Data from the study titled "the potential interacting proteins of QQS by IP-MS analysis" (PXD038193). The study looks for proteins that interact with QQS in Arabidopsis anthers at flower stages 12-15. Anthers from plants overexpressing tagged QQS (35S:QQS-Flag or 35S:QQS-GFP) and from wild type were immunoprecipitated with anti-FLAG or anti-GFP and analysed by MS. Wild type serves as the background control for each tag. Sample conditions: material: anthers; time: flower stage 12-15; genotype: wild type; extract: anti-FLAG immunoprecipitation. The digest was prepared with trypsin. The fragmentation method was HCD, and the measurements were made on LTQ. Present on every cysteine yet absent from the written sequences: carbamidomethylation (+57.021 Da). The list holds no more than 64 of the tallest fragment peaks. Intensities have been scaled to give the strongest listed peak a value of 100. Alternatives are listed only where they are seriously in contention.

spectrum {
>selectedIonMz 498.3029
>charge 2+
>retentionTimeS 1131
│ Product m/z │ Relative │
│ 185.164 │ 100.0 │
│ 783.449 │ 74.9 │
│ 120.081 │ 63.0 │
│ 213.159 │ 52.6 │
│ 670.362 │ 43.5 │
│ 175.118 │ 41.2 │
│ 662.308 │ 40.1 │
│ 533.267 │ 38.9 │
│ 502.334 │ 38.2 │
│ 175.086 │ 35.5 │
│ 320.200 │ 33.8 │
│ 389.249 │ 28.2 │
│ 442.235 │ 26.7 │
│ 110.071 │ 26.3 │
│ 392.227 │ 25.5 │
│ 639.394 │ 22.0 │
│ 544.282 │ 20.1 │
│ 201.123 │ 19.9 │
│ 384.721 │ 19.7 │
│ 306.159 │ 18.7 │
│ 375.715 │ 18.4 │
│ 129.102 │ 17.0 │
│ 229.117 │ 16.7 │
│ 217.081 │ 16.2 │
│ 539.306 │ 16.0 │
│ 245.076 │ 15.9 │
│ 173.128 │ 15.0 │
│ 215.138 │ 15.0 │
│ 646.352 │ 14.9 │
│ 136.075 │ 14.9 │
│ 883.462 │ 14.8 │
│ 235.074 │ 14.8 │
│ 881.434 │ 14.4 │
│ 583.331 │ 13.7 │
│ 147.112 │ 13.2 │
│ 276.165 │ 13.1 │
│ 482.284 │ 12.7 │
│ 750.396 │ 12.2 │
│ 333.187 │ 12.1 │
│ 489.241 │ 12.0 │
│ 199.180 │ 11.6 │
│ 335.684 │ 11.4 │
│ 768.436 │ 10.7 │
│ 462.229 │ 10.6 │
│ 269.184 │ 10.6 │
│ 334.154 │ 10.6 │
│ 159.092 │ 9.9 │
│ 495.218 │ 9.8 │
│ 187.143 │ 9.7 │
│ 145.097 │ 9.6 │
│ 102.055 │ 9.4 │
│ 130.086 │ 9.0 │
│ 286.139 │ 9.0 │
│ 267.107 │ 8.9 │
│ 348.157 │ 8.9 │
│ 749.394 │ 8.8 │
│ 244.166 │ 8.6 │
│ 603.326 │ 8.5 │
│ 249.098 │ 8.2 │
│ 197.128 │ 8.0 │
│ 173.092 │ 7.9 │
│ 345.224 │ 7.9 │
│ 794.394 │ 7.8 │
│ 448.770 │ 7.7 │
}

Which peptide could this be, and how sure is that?
VILSTHLGR
Estimated confidence: very strong

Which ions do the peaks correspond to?
185.164,a2
783.449,y7
213.159,b2
670.362,y6
175.118,y1
110.071,immonium H
392.227,y7²⁺
583.331,y5
482.284,y4
335.684,y6²⁺
345.224,y3
448.770,y8²⁺

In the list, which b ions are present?
b2.

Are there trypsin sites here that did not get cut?
Zero.